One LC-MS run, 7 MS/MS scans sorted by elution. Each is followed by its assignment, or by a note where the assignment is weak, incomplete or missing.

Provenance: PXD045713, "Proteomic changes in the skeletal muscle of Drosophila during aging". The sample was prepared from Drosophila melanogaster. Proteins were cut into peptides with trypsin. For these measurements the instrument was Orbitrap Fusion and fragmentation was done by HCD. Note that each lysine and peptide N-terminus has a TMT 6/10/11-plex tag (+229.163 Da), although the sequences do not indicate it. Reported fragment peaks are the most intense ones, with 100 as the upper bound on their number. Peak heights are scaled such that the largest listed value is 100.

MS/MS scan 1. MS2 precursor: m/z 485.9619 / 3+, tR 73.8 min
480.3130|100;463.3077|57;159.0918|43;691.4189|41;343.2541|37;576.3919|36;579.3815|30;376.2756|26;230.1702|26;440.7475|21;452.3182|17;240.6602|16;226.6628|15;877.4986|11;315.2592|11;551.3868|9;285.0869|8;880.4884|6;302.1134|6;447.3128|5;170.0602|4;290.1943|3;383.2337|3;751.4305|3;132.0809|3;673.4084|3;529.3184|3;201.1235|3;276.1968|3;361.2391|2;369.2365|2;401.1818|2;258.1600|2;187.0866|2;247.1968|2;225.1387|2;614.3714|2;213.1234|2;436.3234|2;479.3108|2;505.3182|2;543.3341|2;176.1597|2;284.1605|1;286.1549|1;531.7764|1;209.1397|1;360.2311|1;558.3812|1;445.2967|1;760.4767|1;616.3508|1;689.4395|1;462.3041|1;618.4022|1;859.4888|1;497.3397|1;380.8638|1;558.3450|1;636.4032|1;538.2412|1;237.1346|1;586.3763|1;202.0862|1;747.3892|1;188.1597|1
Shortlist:
1. LHVWDLSK, almost certain, 99%
Molecular formula: C63[13C]8H112N14[15N]2O16; Matched intensity: 86%; Protein's organism: Drosophila melanogaster
Fragment matches: {"W immonium": 159.0918, "int. LS": 201.1235, "int. HV-CO": 209.1397, "cleaved tag": 230.1702, "int. HV": 237.1346, "b2(2+)": 240.6602, "int. VW-CO": 258.1600, "int. VW": 286.1549, "b3(2+)": 290.1943, "int. WD": 302.1134, "a1": 315.2592, "b1": 343.2541, "y1": 376.2756, "b4(2+)": 383.2337, "int. VWD": 401.1818, "b5(2+)": 440.7475, "y2-H2O": 445.2967, "a2": 452.3182, "b2-H2O": 462.3041, "y2": 463.3077, "b2": 480.3130, "int. HVWD": 538.2412, "a3": 551.3868, "y3-H2O": 558.3812, "y3": 576.3919, "b3": 579.3815, "y4-H2O": 673.4084, "y4": 691.4189, "y5-H2O": 859.4888, "y5": 877.4986, "b5": 880.4884}

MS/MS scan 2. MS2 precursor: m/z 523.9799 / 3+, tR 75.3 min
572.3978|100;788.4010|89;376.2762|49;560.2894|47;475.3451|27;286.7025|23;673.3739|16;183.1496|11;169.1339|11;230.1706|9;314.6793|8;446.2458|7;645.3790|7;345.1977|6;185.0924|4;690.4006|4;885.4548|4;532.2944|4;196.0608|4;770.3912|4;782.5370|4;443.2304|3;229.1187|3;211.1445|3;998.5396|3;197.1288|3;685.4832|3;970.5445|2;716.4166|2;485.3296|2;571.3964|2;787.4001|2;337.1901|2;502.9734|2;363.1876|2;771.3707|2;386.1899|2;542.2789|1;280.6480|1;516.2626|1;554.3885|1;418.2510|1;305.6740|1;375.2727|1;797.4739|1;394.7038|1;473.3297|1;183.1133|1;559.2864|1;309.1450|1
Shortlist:
1. DTNLDPLPVK, almost certain, 99%
Molecular formula: C65[13C]8H122N14[15N]2O21; Matched intensity: 90%; Protein's organism: Drosophila melanogaster
Fragment matches: {"int. PV-CO": 169.1339, "int. PL-CO": 183.1496, "int. PV": 197.1288, "int. PL": 211.1445, "int. LD": 229.1187, "cleaved tag": 230.1706, "y3(2+)": 286.7025, "b1": 345.1977, "y1": 376.2762, "a2": 418.2510, "b2": 446.2458, "y2": 475.3451, "a3": 532.2944, "b3-H2O": 542.2789, "y3-H2O": 554.3885, "b3": 560.2894, "y3": 572.3978, "a4": 645.3790, "b4": 673.3739, "y4": 685.4832, "b5-H2O": 770.3912, "b5-NH3": 771.3707, "y5": 782.5370, "b5": 788.4010, "b6": 885.4548, "a7": 970.5445, "b7": 998.5396}

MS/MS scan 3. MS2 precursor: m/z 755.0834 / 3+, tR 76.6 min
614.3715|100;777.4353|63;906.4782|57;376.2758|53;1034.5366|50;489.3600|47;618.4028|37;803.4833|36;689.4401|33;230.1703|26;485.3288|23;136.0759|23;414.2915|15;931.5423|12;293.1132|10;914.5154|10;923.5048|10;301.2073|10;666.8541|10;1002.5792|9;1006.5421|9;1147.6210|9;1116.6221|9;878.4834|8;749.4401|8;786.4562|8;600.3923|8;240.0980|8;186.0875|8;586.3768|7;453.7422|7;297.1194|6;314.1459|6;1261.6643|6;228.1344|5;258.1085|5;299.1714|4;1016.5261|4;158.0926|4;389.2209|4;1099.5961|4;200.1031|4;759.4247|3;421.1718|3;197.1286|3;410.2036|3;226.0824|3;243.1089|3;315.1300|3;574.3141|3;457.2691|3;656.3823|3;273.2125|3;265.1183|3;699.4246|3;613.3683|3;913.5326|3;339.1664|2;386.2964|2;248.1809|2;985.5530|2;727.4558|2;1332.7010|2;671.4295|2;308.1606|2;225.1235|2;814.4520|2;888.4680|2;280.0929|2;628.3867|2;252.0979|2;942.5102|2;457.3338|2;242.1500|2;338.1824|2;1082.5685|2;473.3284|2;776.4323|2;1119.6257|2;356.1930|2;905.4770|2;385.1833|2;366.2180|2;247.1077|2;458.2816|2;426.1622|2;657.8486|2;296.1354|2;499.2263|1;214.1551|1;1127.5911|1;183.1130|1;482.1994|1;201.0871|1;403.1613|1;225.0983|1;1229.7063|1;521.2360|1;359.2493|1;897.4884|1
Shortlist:
1. ALAEYEQLNAQNAELK, almost certain, 99%
Molecular formula: C94[13C]8H165N23[15N]2O32; Matched intensity: 89%; Protein's organism: Drosophila melanogaster
Fragment matches: {"Y immonium": 136.0759, "int. NA-CO": 158.0926, "int. NA": 186.0875, "int. AQ": 200.1031, "int. AE": 201.0871, "int. QL-CO": 214.1551, "int. LN": 228.1344, "cleaved tag": 230.1703, "int. EQ-H2O": 240.0980, "int. QL": 242.1500, "int. QN": 243.1089, "int. EQ": 258.1085, "int. EY-CO": 265.1183, "a1": 273.2125, "int. EY": 293.1132, "int. NAE-H2O": 297.1194, "int. LNA": 299.1714, "b1": 301.2073, "int. NAQ": 314.1459, "int. NAE": 315.1300, "int. QLN": 356.1930, "y1-NH3": 359.2493, "y1": 376.2758, "int. AQNA": 385.1833, "a2": 386.2964, "int. YEQ-H2O": 403.1613, "b2": 414.2915, "int. YEQ": 421.1718, "y6-H2O(2+)": 457.2691, "a3": 457.3338, "b3": 485.3288, "y2": 489.3600, "a4": 586.3768, "y3-H2O": 600.3923, "b4": 614.3715, "y3": 618.4028, "y4-H2O": 671.4295, "y4": 689.4401, "a5": 749.4401, "b5-H2O": 759.4247, "b5": 777.4353, "y5-NH3": 786.4562, "y5": 803.4833, "a6": 878.4834, "b6-H2O": 888.4680, "b6": 906.4782, "y6-H2O": 913.5326, "y6-NH3": 914.5154, "y6": 931.5423, "y7-NH3": 985.5530, "y7": 1002.5792, "a7": 1006.5421, "b7-H2O": 1016.5261, "b7": 1034.5366, "y8-NH3": 1099.5961, "y8": 1116.6221, "a8": 1119.6257, "b8": 1147.6210, "y9": 1229.7063, "b9": 1261.6643, "b10": 1332.7010}

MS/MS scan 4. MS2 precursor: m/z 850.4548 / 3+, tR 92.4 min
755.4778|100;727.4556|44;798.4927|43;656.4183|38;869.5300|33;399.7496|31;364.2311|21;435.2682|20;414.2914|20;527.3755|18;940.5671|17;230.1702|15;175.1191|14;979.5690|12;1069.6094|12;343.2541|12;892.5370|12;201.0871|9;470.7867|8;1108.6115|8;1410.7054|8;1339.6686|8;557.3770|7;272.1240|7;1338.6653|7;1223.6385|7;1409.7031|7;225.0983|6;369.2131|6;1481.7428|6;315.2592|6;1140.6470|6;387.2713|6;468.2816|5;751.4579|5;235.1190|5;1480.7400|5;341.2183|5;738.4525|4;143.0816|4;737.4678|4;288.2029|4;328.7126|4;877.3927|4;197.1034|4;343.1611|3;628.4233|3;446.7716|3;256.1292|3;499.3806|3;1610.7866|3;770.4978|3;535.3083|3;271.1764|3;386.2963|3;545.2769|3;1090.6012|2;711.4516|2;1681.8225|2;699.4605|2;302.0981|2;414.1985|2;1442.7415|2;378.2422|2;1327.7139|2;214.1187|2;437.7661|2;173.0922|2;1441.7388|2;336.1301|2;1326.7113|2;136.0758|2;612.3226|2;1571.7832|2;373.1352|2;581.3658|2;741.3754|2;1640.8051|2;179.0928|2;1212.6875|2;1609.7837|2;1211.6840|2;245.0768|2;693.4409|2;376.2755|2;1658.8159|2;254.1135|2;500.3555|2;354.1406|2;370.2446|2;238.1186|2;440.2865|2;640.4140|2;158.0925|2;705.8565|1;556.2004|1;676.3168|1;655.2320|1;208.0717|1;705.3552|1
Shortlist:
1. LAIEAAAAEAADDESHPTGIVLR, about even, 50%
2. LALEAAAAEAADDESHPTGIVLR, about even, 50%
Fragment matches, assuming the first: {"int. AA": 143.0816, "y1-NH3": 158.0925, "int. EA-CO": 173.0922, "y1": 175.1191, "int. SH-CO": 197.1034, "int. EA": 201.0871, "int. AAA": 214.1187, "int. SH": 225.0983, "cleaved tag": 230.1702, "int. HP": 235.1190, "int. PTG-H2O": 238.1186, "int. DE": 245.0768, "int. EAA-H2O": 254.1135, "int. PTG": 256.1292, "y2-NH3": 271.1764, "int. EAA": 272.1240, "y2": 288.2029, "int. ADD": 302.0981, "a1": 315.2592, "int. ESH-H2O": 336.1301, "int. EAAA": 343.1611, "b1": 343.2541, "int. ESH": 354.1406, "int. PTGI": 369.2131, "y3-NH3": 370.2446, "int. AADD": 373.1352, "y7(2+)": 378.2422, "a2": 386.2963, "y3": 387.2713, "b2": 414.2914, "y8-H2O(2+)": 437.7661, "y8(2+)": 446.7716, "int. PTGIV": 468.2816, "a3": 499.3806, "y4": 500.3555, "b3": 527.3755, "y5": 557.3770, "int. PTGIVL": 581.3658, "y11(2+)": 612.3226, "a4": 628.4233, "y6-H2O": 640.4140, "b4": 656.4183, "a5": 699.4605, "y13(2+)": 705.3552, "y13(2+) 13C": 705.8565, "b5": 727.4556, "y7-H2O": 737.4678, "y7-NH3": 738.4525, "y7": 755.4778, "a6": 770.4978, "b6": 798.4927, "b7": 869.5300, "y8": 892.5370, "b8": 940.5671, "y9": 979.5690, "b9": 1069.6094, "y10-H2O": 1090.6012, "y10": 1108.6115, "b10": 1140.6470, "b11": 1211.6840, "b11 13C": 1212.6875, "y11": 1223.6385, "b12": 1326.7113, "b12 13C": 1327.7139, "y12": 1338.6653, "y12 13C": 1339.6686, "y13": 1409.7031, "y13 13C": 1410.7054, "b13": 1441.7388, "b13 13C": 1442.7415, "y14": 1480.7400, "y14 13C": 1481.7428, "y15": 1609.7837, "y15 13C": 1610.7866}

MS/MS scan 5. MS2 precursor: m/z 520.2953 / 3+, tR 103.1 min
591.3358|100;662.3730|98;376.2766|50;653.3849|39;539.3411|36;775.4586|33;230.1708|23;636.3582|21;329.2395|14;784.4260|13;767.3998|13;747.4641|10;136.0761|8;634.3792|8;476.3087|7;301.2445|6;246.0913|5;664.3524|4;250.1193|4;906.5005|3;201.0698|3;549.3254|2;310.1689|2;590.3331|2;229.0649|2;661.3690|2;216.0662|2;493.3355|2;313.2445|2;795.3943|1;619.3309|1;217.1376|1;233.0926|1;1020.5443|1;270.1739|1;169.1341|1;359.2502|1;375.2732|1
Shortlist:
1. VFDAIMNYK, almost certain, 99%
Molecular formula: C67[13C]8H117N13[15N]2O18S; Matched intensity: 94%; Protein's organism: Drosophila melanogaster
Fragment matches: {"Y immonium": 136.0761, "cleaved tag": 230.1708, "int. MN": 246.0913, "y2(2+)": 270.1739, "a1": 301.2445, "b1": 329.2395, "y1-NH3": 359.2502, "y1": 376.2766, "b2": 476.3087, "y2": 539.3411, "b3": 591.3358, "a4": 634.3792, "y3-NH3": 636.3582, "y3": 653.3849, "b4": 662.3730, "a5": 747.4641, "y4-NH3": 767.3998, "b5": 775.4586, "y4": 784.4260, "b6": 906.5005, "b7": 1020.5443}

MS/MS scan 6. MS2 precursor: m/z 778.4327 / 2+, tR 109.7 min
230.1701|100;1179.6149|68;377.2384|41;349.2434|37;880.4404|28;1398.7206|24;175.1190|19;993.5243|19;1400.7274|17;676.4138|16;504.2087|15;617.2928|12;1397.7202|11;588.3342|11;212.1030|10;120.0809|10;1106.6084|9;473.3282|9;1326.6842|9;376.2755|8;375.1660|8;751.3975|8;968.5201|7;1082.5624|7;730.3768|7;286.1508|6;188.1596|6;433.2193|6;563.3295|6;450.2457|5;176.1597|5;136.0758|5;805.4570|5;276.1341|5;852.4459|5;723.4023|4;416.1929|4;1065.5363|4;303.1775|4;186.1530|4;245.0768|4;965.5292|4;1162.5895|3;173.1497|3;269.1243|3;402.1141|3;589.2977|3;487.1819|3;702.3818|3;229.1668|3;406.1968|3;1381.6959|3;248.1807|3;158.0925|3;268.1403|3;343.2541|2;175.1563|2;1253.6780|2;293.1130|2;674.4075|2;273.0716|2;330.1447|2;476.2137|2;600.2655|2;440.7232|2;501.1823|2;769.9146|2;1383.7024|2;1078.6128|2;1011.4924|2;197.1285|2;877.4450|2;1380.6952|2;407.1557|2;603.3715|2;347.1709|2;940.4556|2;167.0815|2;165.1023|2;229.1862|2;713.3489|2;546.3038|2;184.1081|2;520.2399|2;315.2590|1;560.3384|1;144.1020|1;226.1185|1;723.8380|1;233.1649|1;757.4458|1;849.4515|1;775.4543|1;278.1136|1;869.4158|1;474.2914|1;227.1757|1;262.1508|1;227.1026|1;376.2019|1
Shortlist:
1. FPNYELLFQR, highly likely, 90%
Molecular formula: C72[13C]4H111N16[15N]O18; Matched intensity: 74%
Fragment matches: {"F immonium": 120.0809, "Y immonium": 136.0758, "y1-NH3": 158.0925, "y1": 175.1190, "int. PN-CO": 184.1081, "int. PN": 212.1030, "int. LL": 227.1757, "cleaved tag": 230.1701, "int. FQ": 276.1341, "int. NY": 278.1136, "y2-NH3": 286.1508, "int. YE": 293.1130, "y2": 303.1775, "a1": 349.2434, "int. PNY": 375.1660, "b1": 377.2384, "int. YEL": 406.1968, "int. NYE": 407.1557, "y3-NH3": 433.2193, "y3": 450.2457, "b2": 474.2914, "int. PNYE": 504.2087, "int. NYEL": 520.2399, "y4-NH3": 546.3038, "a3": 560.3384, "y4": 563.3295, "b3": 588.3342, "int. PNYEL": 617.2928, "y5": 676.4138, "a4": 723.4023, "int. PNYELL": 730.3768, "b4": 751.3975, "precursor-NH3(2+)": 769.9146, "y6": 805.4570, "a5": 852.4459, "b5": 880.4404, "a6": 965.5292, "y7": 968.5201, "b6": 993.5243, "y8-NH3": 1065.5363, "a7": 1078.6128, "y8": 1082.5624, "b7": 1106.6084, "y9-NH3": 1162.5895, "y9": 1179.6149, "b8": 1253.6780}

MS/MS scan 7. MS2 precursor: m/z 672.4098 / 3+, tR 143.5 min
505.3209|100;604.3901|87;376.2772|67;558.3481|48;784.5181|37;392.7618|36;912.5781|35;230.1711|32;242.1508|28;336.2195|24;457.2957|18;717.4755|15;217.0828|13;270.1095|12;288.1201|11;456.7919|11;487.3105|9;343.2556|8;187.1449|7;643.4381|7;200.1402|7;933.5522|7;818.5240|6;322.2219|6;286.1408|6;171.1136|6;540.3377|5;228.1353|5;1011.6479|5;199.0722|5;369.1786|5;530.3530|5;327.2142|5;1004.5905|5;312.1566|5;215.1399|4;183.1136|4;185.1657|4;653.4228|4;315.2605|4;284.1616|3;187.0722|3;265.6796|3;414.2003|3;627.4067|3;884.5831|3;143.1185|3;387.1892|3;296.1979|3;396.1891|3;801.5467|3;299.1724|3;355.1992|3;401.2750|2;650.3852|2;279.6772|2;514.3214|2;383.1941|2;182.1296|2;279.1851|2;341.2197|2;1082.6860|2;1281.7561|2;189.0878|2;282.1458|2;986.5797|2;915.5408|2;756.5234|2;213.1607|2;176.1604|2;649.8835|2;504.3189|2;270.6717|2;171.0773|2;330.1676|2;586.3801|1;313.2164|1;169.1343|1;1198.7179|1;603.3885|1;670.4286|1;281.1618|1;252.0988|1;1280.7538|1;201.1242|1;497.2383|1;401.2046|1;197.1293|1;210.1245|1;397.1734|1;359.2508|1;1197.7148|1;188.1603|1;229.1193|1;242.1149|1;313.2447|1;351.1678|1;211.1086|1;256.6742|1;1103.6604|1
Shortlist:
1. INTLLQVADTLVEK, almost certain, 99%
Molecular formula: C85[13C]8H161N19[15N]2O27; Matched intensity: 80%
Fragment matches: {"int. VA-CO": 143.1185, "int. VA": 171.1136, "int. LV-CO": 185.1657, "int. AD": 187.0722, "int. TL-CO": 187.1449, "int. DT-CO": 189.0878, "int. TL-H2O": 197.1293, "int. DT-H2O": 199.0722, "int. QV-CO": 200.1402, "int. VE-CO": 201.1242, "int. VE-H2O": 211.1086, "int. LV": 213.1607, "int. TL": 215.1399, "int. DT": 217.0828, "int. QV": 228.1353, "int. VE": 229.1193, "cleaved tag": 230.1711, "int. LQ": 242.1508, "int. ADT-H2O": 270.1095, "int. VAD": 286.1408, "int. ADT": 288.1201, "int. QVA": 299.1724, "int. DTL-H2O": 312.1566, "a1": 315.2605, "int. DTL": 330.1676, "int. LQV": 341.2197, "b1": 343.2556, "y1-NH3": 359.2508, "y1": 376.2772, "int. VADT": 387.1892, "int. ADTL": 401.2046, "int. QVAD": 414.2003, "b2": 457.2957, "y2-H2O": 487.3105, "y2": 505.3209, "a3": 530.3530, "b3-H2O": 540.3377, "b3": 558.3481, "y3-H2O": 586.3801, "y3": 604.3901, "b4-H2O": 653.4228, "y4": 717.4755, "a5": 756.5234, "b5": 784.5181, "y5": 818.5240, "a6": 884.5831, "b6": 912.5781, "y6-H2O": 915.5408, "y6": 933.5522, "y7-H2O": 986.5797, "y7": 1004.5905, "b7": 1011.6479, "b8": 1082.6860, "y8": 1103.6604, "b9": 1197.7148, "b9 13C": 1198.7179, "b10-H2O": 1280.7538, "b10-H2O 13C": 1281.7561}